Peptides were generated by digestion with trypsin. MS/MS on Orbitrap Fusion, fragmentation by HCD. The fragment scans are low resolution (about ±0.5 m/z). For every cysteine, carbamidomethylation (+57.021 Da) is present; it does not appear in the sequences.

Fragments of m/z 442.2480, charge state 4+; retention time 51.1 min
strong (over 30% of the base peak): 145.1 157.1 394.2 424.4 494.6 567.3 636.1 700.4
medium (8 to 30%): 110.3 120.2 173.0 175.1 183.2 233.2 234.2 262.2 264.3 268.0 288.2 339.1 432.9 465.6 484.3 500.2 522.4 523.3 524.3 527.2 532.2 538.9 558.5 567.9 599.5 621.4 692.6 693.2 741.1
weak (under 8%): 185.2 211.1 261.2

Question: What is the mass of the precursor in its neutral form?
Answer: Subtract 1.00728 from the m/z and multiply the result by 4: 1764.963 Da.

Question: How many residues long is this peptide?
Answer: Number of residues: 16.

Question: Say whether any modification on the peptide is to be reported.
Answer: No, there is none to report.

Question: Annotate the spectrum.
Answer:
* 175.1 = y1+ +R
* 527.2 = y4+ +PVR
* 264.3 = y4++
* 394.2 = y6++ +LF
* 538.9 = y9++ +SSD
* 567.3 = y10++ +G
* 636.1 = y11++ +H
* 424.4 = y11+++
* 692.6 = y12++ +I
* 741.1 = y13++ +P
* 494.6 = y13+++
* 532.2 = y14+++ +L
* 173.0 = b2+ +TA
* 432.9 = b9++
* 157.1 = y1-H2O+
* 558.5 = y10-H2O++
* 145.1 = a2+
* 110.3 = immonium H
* 120.2 = immonium F

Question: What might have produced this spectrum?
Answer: TALPIHGSSDLFPVRR
Match confidence: almost certain